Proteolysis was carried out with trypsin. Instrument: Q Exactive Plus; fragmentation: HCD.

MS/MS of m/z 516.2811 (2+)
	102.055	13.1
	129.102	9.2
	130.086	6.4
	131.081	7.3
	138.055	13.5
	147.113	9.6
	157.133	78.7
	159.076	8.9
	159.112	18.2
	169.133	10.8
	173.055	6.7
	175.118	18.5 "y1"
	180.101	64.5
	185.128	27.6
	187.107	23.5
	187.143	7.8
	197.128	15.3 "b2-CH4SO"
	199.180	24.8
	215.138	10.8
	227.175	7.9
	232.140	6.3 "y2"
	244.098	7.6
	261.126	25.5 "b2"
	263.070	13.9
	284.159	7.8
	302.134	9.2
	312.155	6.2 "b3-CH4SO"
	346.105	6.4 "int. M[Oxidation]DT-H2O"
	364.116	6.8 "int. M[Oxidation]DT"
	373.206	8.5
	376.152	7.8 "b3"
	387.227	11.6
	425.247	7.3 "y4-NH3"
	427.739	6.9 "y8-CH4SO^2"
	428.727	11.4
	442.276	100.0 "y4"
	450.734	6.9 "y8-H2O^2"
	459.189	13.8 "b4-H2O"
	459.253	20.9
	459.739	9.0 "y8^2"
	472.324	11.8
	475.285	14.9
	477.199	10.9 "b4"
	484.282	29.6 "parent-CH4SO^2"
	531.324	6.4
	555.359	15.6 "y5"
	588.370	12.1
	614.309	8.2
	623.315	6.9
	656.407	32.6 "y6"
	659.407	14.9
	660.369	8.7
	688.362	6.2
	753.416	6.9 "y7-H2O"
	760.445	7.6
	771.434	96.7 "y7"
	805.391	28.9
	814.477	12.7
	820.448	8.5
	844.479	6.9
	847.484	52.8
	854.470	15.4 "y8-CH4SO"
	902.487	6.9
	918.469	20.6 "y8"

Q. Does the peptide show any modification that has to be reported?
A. Reportable modification: yes; oxidation on M2.

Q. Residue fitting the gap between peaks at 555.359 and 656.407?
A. gap=101.048; residue=threonine (T); residue mass=101.048

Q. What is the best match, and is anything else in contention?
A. {"IM[Oxidation]DTIPLGR": "secure"}

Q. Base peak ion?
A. m/z 442.276 is due to y4, that is, the last 4 residues (PLGR), charge 1+.

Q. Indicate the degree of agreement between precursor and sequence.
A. Calculated m/z: 516.2813; error: -0.5 ppm.

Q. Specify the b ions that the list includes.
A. b2, b3 and b4.

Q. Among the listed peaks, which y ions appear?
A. y1, y2, y4, y5, y6, y7 and y8.